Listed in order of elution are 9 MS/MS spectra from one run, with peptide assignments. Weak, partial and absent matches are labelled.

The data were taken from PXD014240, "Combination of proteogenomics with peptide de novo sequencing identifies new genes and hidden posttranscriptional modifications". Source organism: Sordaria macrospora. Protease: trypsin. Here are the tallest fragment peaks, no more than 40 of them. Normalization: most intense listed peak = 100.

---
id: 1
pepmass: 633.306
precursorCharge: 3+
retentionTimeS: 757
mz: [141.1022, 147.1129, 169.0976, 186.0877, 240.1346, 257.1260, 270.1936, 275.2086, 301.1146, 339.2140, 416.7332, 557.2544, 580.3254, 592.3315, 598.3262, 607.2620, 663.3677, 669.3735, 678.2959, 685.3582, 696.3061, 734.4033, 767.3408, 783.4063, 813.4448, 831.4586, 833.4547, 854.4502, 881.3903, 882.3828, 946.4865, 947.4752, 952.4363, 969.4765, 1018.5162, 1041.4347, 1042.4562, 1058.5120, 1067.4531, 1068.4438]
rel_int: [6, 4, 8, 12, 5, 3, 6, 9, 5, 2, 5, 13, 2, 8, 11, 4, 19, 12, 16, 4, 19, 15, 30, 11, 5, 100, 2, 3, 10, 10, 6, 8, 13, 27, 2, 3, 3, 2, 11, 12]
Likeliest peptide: RLS(ph)TSAANADPAATTDKK (prob. 80%); RLST(ph)SAANADPAATTDKK (prob. 10%); RLSTS(ph)AANADPAATTDKK (prob. 5%)
The fragments leave the site open.
Identified fragments for the leading candidate: int PA-CO 141.1022, y1 147.1129, int PA 169.0976, int AN 186.0877, int PAA 240.1346, int AAN 257.1260, b2 270.1936, y2 275.2086, int NAD 301.1146, b3-H3PO4 339.2140, int PAATTD 557.2544, y5 592.3315, b6-H3PO4 598.3262, b5-H2O 607.2620, y6 663.3677, b7-H3PO4 669.3735, b6-H2O 678.2959, b6 696.3061, y7 734.4033, b7 767.3408, b8-H3PO4 783.4063, y8-H2O 813.4448, y8 831.4586, b9-H3PO4 854.4502, b8 881.3903, y9 946.4865, b10-H3PO4 969.4765, b10 1067.4531

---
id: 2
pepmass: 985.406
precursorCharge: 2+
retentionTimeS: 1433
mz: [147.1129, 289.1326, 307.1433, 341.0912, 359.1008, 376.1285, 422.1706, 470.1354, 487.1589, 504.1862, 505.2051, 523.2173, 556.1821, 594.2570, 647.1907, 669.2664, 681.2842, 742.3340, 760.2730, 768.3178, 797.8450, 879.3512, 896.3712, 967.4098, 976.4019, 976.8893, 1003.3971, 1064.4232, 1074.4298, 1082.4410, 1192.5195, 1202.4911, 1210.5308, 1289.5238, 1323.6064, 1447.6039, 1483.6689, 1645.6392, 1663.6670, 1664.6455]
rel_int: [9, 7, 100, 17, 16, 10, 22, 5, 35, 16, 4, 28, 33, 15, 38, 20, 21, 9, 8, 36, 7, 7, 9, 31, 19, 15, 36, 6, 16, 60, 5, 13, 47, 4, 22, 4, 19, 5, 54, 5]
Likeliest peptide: C(cam)SQQ(-nh3)C(cam)LKDAQSSATDC(cam)K (prob. 45%); C(cam)SQ(-nh3)QC(cam)LKDAQSSATDC(cam)K (prob. 40%)
The fragments leave the site open.
Identified fragments for the leading candidate: y1 147.1129, y2-H2O 289.1326, y2 307.1433, b3-NH3 359.1008, b3 376.1285, y3 422.1706, b4-NH3 470.1354, b4 487.1589, y4-H2O 505.2051, y4 523.2173, y5 594.2570, b5 647.1907, y6 681.2842, y13^2 742.3340, b6 760.2730, y7 768.3178, y14^2 797.8450, y8-NH3 879.3512, y8 896.3712, y9 967.4098, prec-H2O^2 976.4019, prec-NH3^2 976.8893, b8 1003.3971, y10-H2O 1064.4232, b9 1074.4298, y10 1082.4410, y11-H2O 1192.5195, b10 1202.4911, y11 1210.5308, b11 1289.5238, y12 1323.6064, b13 1447.6039, b15-H2O 1645.6392, b15 1663.6670

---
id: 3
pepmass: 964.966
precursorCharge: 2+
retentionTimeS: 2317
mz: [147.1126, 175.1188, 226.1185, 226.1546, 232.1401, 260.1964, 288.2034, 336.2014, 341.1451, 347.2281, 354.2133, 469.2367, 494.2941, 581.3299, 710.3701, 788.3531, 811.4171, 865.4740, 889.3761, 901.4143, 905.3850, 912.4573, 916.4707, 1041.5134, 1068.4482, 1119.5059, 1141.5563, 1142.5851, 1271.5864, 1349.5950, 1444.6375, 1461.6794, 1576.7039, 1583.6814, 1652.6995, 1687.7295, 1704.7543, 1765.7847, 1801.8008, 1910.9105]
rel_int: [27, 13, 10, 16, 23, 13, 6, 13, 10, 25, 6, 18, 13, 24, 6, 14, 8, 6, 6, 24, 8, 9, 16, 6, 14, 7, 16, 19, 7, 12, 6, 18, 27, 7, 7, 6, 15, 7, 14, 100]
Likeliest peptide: KPQDW(kyn)ETQTTESFSIK (prob. 85%)
Identified fragments: y1 147.1126, b2 226.1546, y2 260.1964, b3-H2O 336.2014, int PQD 341.1451, y3 347.2281, b3 354.2133, b4 469.2367, y4 494.2941, y5 581.3299, y6 710.3701, b6 788.3531, y7 811.4171, y8 912.4573, b14-NH3 1652.6995, b15-NH3 1765.7847

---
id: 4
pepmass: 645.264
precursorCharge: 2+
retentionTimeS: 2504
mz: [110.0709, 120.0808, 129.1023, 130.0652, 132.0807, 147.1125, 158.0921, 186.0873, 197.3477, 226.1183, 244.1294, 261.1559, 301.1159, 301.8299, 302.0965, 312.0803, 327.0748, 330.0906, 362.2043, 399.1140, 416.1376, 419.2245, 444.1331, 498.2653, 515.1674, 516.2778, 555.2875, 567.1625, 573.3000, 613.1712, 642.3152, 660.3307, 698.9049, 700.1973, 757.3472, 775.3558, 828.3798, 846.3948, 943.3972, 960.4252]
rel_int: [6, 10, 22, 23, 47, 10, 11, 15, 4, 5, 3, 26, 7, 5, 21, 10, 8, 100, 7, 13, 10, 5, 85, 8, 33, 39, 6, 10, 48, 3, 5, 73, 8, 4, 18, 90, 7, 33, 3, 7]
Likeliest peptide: C(pyrocam)WNADSGPGTNK (prob. 75%)
Identified fragments: y1-H2O 129.1023, y1 147.1125, int NA-CO 158.0921, int NA 186.0873, y2-NH3 244.1294, y2 261.1559, int NAD 301.1159, a2 302.0965, b2-H2O 312.0803, b2 330.0906, y3 362.2043, a3 416.1376, y4 419.2245, b3 444.1331, y5-H2O 498.2653, b4 515.1674, y5 516.2778, y6-H2O 555.2875, y6 573.3000, b5-NH3 613.1712, y7-H2O 642.3152, y7 660.3307, b6-NH3 700.1973, y8-H2O 757.3472, y8 775.3558, y9-H2O 828.3798, y9 846.3948

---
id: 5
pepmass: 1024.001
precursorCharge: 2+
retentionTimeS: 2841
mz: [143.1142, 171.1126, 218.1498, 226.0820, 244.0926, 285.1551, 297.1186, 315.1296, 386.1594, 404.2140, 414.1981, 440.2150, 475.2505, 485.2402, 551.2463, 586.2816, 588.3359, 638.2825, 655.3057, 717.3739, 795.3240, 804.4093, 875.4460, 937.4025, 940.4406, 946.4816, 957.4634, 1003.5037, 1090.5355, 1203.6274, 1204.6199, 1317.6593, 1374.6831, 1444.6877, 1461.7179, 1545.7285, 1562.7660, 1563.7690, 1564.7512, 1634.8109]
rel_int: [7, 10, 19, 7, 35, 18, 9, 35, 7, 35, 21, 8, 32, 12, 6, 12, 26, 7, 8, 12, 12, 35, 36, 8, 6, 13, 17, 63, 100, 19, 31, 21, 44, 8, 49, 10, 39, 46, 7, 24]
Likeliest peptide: AVNEATSGNLSGAASELAGEAK (prob. 99%)
Peptide ends: one end was not made by the enzyme
Identified fragments: b2 171.1126, y2 218.1498, int NE-H2O 226.0820, int NE 244.0926, b3 285.1551, int NEA-H2O 297.1186, int NEA 315.1296, y4 404.2140, b4 414.1981, y5 475.2505, b5 485.2402, b6 586.2816, y6 588.3359, b7-H2O 655.3057, y7 717.3739, y8 804.4093, y9 875.4460, b10-NH3 940.4406, y10 946.4816, b10 957.4634, y11 1003.5037, y12 1090.5355, y13 1203.6274, y14 1317.6593, y15 1374.6831, y16-NH3 1444.6877, y16 1461.7179, y17-NH3 1545.7285, y17 1562.7660, y17 isotope 1563.7690

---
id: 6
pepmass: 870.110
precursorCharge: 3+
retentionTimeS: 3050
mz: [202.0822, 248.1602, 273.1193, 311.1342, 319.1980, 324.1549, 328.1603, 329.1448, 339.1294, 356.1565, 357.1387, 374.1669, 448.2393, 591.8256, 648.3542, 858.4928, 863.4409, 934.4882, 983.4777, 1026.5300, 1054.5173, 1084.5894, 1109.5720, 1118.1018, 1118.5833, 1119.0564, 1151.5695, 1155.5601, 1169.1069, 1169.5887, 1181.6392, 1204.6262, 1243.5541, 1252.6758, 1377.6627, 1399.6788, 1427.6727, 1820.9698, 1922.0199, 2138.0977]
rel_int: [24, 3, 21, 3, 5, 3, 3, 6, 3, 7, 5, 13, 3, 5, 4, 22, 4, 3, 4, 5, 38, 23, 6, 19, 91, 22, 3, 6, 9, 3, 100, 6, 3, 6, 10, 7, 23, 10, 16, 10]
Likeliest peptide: SNATPSETPSRDIAPPEPLSLEATK (prob. 99%)
Peptide ends: one end was not made by the enzyme
Identified fragments: b2 202.0822, y2 248.1602, b3 273.1193, y3 319.1980, int PPE 324.1549, b4-H2O 356.1565, b4-NH3 357.1387, b4 374.1669, y4 448.2393, y6 648.3542, y8 858.4928, y10 1084.5894, y21-NH3^2 1109.5720, y11 1181.6392, b12 1243.5541, y12 1252.6758, a14 1399.6788, b14 1427.6727, y17 1820.9698, y18 1922.0199, y20 2138.0977

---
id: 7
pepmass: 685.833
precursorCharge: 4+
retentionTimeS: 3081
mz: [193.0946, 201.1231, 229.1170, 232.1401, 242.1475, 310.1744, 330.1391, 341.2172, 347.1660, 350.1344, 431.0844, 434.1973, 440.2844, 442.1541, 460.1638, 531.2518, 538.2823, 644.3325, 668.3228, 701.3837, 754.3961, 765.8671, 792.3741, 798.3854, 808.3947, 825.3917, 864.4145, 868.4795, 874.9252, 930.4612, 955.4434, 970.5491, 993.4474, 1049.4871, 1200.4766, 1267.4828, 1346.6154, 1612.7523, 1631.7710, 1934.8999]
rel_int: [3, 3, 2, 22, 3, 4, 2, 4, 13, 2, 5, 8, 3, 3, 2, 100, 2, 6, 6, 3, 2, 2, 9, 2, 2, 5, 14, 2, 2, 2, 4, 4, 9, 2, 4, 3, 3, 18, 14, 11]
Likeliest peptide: KTEAEKFAGGYYTTTVEGYIPSN(deam)GR (prob. 90%)
Identified fragments: int TV 201.1231, int VE 229.1170, y2 232.1401, y3-NH3 330.1391, y3 347.1660, int EGY 350.1344, y4 434.1973, y5 531.2518, y6 644.3325, b14-NH3^2 765.8671, y8 864.4145, y9 993.4474, b15-NH3 1631.7710

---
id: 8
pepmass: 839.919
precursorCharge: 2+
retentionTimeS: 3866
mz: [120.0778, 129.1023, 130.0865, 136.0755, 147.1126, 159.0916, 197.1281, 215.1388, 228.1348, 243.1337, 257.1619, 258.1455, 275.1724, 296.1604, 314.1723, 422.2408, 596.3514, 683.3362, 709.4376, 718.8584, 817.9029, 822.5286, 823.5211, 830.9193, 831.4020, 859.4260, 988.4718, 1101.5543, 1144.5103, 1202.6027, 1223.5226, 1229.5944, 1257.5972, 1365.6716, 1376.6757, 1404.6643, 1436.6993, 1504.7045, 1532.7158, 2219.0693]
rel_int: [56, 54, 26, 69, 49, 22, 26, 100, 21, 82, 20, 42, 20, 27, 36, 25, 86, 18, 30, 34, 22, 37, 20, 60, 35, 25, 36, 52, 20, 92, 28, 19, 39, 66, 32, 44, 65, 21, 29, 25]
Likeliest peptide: ELAYTLENSTLFQK with a sodium ion in place of a proton (+21.982 Da); the site is not settled (prob. 90%)
Identified fragments: y1-H2O 129.1023, y1-NH3 130.0865, imm Y 136.0755, y1 147.1126, a2 215.1388, b2 243.1337, y2-H2O 257.1619, y2-NH3 258.1455, y2 275.1724, b3-H2O 296.1604, b3 314.1723, y3 422.2408, y11^2 683.3362, y12^2 718.8584, prec-H2O^2 830.9193, prec-NH3^2 831.4020, y8 988.4718, y9 1101.5543, b10 1144.5103, y10 1202.6027, a11 1229.5944, b11 1257.5972, y11 1365.6716, a12 1376.6757, b12 1404.6643, y12 1436.6993, b13 1532.7158

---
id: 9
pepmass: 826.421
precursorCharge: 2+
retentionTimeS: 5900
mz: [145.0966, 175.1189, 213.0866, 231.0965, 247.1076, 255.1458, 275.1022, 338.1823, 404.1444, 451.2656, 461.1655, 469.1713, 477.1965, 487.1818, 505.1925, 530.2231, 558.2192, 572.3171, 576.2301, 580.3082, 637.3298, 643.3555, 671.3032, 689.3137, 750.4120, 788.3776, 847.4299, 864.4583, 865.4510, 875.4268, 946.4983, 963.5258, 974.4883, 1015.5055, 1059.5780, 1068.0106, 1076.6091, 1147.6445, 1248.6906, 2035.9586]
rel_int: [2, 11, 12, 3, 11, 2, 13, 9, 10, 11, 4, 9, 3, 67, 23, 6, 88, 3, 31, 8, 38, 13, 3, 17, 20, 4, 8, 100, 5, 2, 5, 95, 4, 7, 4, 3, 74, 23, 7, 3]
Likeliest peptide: (pyro)-EYETALVNLGELYR (prob. 75%)
Identified fragments: y1 175.1189, int ET-H2O 213.0866, int ET 231.0965, a2 247.1076, b2 275.1022, y2 338.1823, b3 404.1444, y3 451.2656, a4 477.1965, b4-H2O 487.1818, b4 505.1925, b5-H2O 558.2192, b5 576.2301, y4 580.3082, y5 637.3298, b6-H2O 671.3032, b6 689.3137, y6 750.4120, b7 788.3776, y7-NH3 847.4299, y7 864.4583, y8-NH3 946.4983, y8 963.5258, b9 1015.5055, y9-NH3 1059.5780, y9 1076.6091, y10 1147.6445, y11 1248.6906